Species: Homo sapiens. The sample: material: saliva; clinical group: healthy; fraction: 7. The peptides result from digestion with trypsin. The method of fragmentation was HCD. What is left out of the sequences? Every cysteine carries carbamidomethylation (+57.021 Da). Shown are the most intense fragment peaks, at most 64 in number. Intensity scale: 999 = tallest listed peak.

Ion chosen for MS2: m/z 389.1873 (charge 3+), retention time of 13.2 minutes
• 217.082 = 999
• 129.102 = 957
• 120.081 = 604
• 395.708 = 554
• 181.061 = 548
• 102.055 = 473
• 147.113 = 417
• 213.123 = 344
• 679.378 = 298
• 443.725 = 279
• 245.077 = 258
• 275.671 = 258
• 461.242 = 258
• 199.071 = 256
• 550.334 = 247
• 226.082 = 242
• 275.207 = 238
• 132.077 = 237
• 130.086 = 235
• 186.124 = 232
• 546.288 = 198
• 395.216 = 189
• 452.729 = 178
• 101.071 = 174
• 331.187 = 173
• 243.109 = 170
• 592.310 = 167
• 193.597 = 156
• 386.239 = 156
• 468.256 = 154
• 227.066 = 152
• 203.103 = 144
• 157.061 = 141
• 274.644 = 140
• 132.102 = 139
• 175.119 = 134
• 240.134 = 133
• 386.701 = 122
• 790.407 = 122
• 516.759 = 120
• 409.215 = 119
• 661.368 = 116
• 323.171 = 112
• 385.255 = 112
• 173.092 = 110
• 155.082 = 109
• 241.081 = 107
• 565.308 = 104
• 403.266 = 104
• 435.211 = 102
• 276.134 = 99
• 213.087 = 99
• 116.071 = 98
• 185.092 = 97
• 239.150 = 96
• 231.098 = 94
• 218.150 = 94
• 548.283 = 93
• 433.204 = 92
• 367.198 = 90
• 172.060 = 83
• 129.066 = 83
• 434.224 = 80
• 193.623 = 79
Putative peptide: DENQEFQKK, confident
Modified residues: none; Molecular formula: C49H76N14O19; Theoretical neutral mass: 1164.5411 Da; Explained intensity: 58%; Cleavages seen: 6 of 8; Taxon: Homo sapiens; Precursor neutral mass: 1164.540 Da
Peak identities:
• 217.082 = 999 "a2"
• 129.102 = 957 "y1-18"
• 120.081 = 604 "Imm-F"
• 395.708 = 554 "y6-17^2"
• 181.061 = 548 "?"
• 102.055 = 473 "Imm-E"
• 147.113 = 417 "y1"
• 213.123 = 344 "?"
• 679.378 = 298 "y5"
• 443.725 = 279 "?"
• 245.077 = 258 "b2"
• 275.671 = 258 "y4^2"
• 461.242 = 258 "y7^2"
• 199.071 = 256 "?"
• 550.334 = 247 "y4"
• 226.082 = 242 "?"
• 275.207 = 238 "y2"
• 132.077 = 237 "?"
• 130.086 = 235 "y1-17"
• 186.124 = 232 "?"
• 546.288 = 198 "?"
• 395.216 = 189 "y6-18^2"
• 452.729 = 178 "y7-17^2"
• 101.071 = 174 "Imm-Q"
• 331.187 = 173 "y5-18^2"
• 243.109 = 170 "internal NQ"
• 592.310 = 167 "?"
• 193.597 = 156 "?"
• 386.239 = 156 "y3-17"
• 468.256 = 154 "?"
• 227.066 = 152 "b2-18"
• 203.103 = 144 "?"
• 157.061 = 141 "?"
• 274.644 = 140 "?"
• 132.102 = 139 "?"
• 175.119 = 134 "?"
• 240.134 = 133 "?"
• 386.701 = 122 "?"
• 790.407 = 122 "y6-17"
• 516.759 = 120 "y8-18^2"
• 409.215 = 119 "?"
• 661.368 = 116 "y5-18"
• 323.171 = 112 "?"
• 385.255 = 112 "y3-18"
• 173.092 = 110 "?"
• 155.082 = 109 "?"
• 241.081 = 107 "?"
• 565.308 = 104 "?"
• 403.266 = 104 "y3"
• 435.211 = 102 "?"
• 276.134 = 99 "internal FQ"
• 213.087 = 99 "?"
• 116.071 = 98 "?"
• 185.092 = 97 "?"
• 239.150 = 96 "?"
• 231.098 = 94 "?"
• 218.150 = 94 "?"
• 548.283 = 93 "?"
• 433.204 = 92 "?"
• 367.198 = 90 "?"
• 172.060 = 83 "?"
• 129.066 = 83 "?"
• 434.224 = 80 "?"
• 193.623 = 79 "y3-17^2"